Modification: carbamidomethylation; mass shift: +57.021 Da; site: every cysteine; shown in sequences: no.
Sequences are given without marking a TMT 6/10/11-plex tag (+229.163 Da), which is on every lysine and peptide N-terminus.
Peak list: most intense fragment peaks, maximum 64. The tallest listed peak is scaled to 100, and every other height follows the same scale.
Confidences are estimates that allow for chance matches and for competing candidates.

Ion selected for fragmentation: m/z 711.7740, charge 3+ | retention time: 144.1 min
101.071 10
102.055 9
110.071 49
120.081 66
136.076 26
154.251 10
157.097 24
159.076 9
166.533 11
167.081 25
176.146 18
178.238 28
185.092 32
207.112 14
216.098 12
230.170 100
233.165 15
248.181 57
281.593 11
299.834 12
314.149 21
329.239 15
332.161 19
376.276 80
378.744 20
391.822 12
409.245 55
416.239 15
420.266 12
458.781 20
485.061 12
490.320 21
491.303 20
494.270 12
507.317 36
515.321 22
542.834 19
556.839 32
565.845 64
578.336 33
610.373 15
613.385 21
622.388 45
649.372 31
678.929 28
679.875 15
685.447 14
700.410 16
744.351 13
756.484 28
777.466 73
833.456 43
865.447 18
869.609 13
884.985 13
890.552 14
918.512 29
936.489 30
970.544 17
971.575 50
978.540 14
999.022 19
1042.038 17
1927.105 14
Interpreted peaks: {"intact tag": 230.170, "y1": 376.276, "b3 2+": 409.245, "b4 2+": 458.781, "y2": 490.320, "b5 2+": 515.321, "b6-H2O 2+": 556.839, "b6 2+": 565.845, "b7-H2O 2+": 613.385, "b7 2+": 622.388, "b8 2+": 678.929, "y5": 777.466, "y6": 890.552}
Peptide: KDDVLTLLSSINK (very strong, 99%)
Mods: only the fixed ones | Molecular formula: C87[13C]12H172N19[15N]3O28 | Cleavages seen: 8 of 12 | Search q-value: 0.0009 | From protein: Spectrin alpha, erythrocytic 1 (SPTA1, A0ABI7X200) | Protein positions: 1019-1031 | Neutral mass: 2132.300 Da | Stretches of unproven order: K1-D3, S9-I11

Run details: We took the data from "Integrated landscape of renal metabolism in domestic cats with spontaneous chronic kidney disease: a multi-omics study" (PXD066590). The origin of the sample is Felis catus. Sample conditions: material: kidney medulla. Proteins were proteolysed with trypsin. The measurements were made on Orbitrap Fusion Lumos.